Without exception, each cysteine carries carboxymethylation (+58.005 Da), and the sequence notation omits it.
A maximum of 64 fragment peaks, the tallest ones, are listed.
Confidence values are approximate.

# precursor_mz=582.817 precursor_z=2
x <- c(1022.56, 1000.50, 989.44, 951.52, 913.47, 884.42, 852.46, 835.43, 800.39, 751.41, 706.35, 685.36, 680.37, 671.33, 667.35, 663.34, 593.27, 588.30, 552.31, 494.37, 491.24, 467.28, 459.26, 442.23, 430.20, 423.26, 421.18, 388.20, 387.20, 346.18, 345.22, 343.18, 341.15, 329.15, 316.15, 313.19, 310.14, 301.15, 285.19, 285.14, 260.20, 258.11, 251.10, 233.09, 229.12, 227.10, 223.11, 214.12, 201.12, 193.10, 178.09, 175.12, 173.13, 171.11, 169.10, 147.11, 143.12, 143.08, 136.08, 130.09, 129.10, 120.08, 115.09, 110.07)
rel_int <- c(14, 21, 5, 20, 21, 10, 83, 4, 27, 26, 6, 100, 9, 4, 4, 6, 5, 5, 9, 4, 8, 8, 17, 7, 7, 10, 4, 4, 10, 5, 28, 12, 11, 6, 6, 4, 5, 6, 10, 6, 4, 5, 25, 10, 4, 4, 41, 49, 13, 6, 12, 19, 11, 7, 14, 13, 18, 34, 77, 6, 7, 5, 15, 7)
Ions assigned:
147.11 → y1
260.20 → y2
423.26 → y3
552.31 → y4
680.37 → y5
751.41 → y6
852.46 → y7
951.52 → y8
1022.56 → y9
143.08 → b2
214.12 → b3
313.19 → b4
129.10 → y1-18
130.09 → y1-17
663.34 → y5-17
835.43 → y7-17
115.09 → a2
285.19 → a4
143.12 → internal-AV-28
171.11 → internal-AV
173.13 → internal-VT-28
201.12 → internal-VT
258.11 → internal-QE
301.15 → internal-TAQ
329.15 → internal-AQE
421.18 → internal-QEY
430.20 → internal-TAQE
136.08 → Imm-Y
Candidates:
1. AAAVTAQEYLK	high, 99%
PTMs: none | Formula: C52H85N13O17 | Bond coverage: 9 of 10 | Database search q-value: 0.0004 | Order not fixed by the main ion series: none
Probable co-eluting peptide: YSLDPENPTK [z=2] - b2 251.10, y3 345.22, y4 459.26, y5 588.30, y6 685.36, y7 800.39, y8 913.47, y9 1000.50

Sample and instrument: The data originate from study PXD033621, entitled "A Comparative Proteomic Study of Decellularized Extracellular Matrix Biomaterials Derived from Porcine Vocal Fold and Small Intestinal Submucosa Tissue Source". The sample is from Sus scrofa. Sample conditions: material: small intestinal submucosa; treatment: decellularized (commercial). Proteolysis: trypsin. The instrument was Orbitrap Fusion.